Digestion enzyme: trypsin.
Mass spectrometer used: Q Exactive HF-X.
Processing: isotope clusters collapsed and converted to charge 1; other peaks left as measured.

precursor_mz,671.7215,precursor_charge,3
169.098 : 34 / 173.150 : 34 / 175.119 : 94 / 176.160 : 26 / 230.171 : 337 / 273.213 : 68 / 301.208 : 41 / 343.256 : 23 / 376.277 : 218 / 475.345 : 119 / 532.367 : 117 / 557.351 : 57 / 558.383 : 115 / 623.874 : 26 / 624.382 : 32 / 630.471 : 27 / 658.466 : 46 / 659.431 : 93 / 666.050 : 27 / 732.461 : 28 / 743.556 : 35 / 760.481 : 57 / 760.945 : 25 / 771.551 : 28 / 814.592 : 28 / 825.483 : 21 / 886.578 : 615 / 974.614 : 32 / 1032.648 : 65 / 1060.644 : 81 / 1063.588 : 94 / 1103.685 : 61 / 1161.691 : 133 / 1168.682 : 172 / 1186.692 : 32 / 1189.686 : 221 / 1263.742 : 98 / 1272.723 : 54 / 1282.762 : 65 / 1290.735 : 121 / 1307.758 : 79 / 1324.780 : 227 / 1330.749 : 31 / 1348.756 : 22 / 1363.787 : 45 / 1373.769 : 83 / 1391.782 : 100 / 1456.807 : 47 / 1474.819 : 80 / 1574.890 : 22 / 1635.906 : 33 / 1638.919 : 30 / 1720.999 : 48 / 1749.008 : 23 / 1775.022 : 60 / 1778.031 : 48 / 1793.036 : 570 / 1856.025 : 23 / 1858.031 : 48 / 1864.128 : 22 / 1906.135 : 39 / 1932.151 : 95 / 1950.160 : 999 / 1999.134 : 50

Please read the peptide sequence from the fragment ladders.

The precursor at m/z 671.7215 with charge 3+ has a neutral mass of 2012.143 Da.

Reading the b ions from the N-terminus, with a proton (1.007) as the start:
b1 301.208: +300.201 = A with the terminal +229.16
b2 658.466: +357.258 = K(+229.16)
b3 771.551: +113.085 = L/I
b4 886.578: +115.027 = D
b6 1060.644: +174.066 = a gap consistent with S + S
b7 1189.686: +129.042 = E
b8 1290.735: +101.049 = T
b9 1391.782: +101.047 = T
The last b ion falls 603.36 short of MH+ minus water, which corresponds to a gap, left open

These singly charged ions give only part of the sequence: [TMT6plex]-AK[TMT6plex]LD[174.066]ETT[603.36]. L stands for leucine or isoleucine, which have the same mass.

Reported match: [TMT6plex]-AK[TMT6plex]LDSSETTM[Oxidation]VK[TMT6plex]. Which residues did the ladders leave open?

174.066 Da is SS, whose residues add up to 174.064.
603.36 Da is M[Oxidation]VK[TMT6plex], whose residues add up to 603.362.
The whole peptide comes to 2012.143 Da, against 2012.143 measured.

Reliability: almost certain
Peak assignments: 230.17 [whole tag]; 273.21 [a1]; 301.21 [b1]; 376.28 [y1]; 475.35 [y2]; 558.38 [y3-CH4SO]; 630.47 [a2]; 658.47 [b2]; 659.43 [y4-CH4SO]; 666.05 [precursor-NH3^3+]; 743.56 [a3]; 760.48 [y5-CH4SO]; 771.55 [b3]; 886.58 [b4]; 1032.65 [a6]; 1060.64 [b6]; 1063.59 [y8-CH4SO]; 1161.69 [a7]; 1189.69 [b7]; 1272.72 [b8-H2O]; 1290.74 [b8]; 1363.79 [a9]; 1373.77 [b9-H2O]; 1391.78 [b9]; 1474.82 [b10-CH4SO]